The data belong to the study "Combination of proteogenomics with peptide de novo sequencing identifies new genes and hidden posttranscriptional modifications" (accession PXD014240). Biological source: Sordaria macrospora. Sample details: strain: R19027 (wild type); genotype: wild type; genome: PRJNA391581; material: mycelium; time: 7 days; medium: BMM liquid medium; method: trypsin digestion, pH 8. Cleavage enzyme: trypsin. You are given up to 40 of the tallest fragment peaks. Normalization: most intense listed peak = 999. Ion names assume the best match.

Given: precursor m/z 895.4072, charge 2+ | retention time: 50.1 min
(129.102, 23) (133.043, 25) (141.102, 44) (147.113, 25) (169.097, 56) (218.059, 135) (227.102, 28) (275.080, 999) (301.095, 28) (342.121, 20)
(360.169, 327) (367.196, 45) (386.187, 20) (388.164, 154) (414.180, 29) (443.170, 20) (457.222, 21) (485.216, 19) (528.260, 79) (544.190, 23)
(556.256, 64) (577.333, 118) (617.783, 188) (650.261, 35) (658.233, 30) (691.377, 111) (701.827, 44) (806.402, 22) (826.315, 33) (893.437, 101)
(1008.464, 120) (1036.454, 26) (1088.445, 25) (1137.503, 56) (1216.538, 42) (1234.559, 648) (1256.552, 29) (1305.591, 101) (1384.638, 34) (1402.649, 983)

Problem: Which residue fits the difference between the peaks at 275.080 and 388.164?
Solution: The interval measures 113.084 and matches leucine or isoleucine (L/I), residue mass 113.084.

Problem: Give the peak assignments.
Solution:
129.10	y1-H2O
133.04	a1
141.10	PA-CO internal
147.11	y1
169.10	PA internal
218.06	b2
227.10	PE internal
275.08	b3
360.17	a4
367.20	y3
388.16	b4
457.22	a5
485.22	b5
528.26	a6
544.19	PEDSD internal
556.26	b6
577.33	y5
617.78	y11^2+
658.23	PEDSDN internal
691.38	y6
701.83	y13^2+
806.40	y7
893.44	y8
1008.46	y9
1137.50	y10
1216.54	y11-H2O
1234.56	y11
1305.59	y12
1384.64	y13-H2O
1402.65	y13

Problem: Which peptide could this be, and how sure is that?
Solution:
* C(+57.02)GGLPAPEDSDNPLGYK (near certain, 99%)